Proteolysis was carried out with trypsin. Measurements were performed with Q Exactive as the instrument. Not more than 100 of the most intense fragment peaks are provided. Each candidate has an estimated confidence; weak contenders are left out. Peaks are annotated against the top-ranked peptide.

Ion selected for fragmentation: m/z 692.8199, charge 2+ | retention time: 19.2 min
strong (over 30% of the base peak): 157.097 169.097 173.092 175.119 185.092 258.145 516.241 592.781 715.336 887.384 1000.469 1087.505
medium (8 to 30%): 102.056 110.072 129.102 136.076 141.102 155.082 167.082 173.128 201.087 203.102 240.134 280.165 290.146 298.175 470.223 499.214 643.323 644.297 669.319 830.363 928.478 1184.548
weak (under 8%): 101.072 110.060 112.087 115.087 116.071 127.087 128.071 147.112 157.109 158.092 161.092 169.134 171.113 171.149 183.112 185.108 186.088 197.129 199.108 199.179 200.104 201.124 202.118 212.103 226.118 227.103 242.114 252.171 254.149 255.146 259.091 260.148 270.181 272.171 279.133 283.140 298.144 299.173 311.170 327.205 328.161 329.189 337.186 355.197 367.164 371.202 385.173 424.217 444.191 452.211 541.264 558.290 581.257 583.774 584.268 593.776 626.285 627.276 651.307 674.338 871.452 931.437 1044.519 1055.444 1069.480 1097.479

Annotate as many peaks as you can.
y1+ at 175.119, y2+ at 290.146, y4+ at 516.241, y5+ at 644.297, y6+ at 715.336, y7+ at 830.363, y8+ at 887.384, y8++ at 444.191, y9+ at 1000.469, y10+ at 1087.505, y11+ at 1184.548, y11++ at 592.781, b2+ at 201.087, b4+ at 385.173, y1-H2O+ at 157.109, y1-NH3+ at 158.092, y4-NH3+ at 499.214, y5-H2O+ at 626.285, y5-NH3+ at 627.276, y10-H2O+ at 1069.480, y11-H2O++ at 583.774, y11-NH3++ at 584.268, b4-H2O+ at 367.164, a2+ at 173.092, PS-CO internal at 157.097, PS-H2O internal at 167.082, LG internal at 171.113, SL-CO internal at 173.128, SL-H2O internal at 183.112, PS internal at 185.092, EP-CO internal at 199.108, AQ internal at 200.104, SL internal at 201.124, QP internal at 226.118, EP internal at 227.103, SLG-H2O internal at 240.134, SLG internal at 258.145, PSL-H2O internal at 280.165, PSL internal at 298.175, PSLG internal at 355.197, PSLGD internal at 470.223, PSLGDA internal at 541.264, immonium Q at 101.072, immonium E at 102.056, immonium R-NH3 at 112.087

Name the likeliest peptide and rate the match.
AEPSLGDAQPEDR
P(correct): 99%

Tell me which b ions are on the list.
b2 and b4.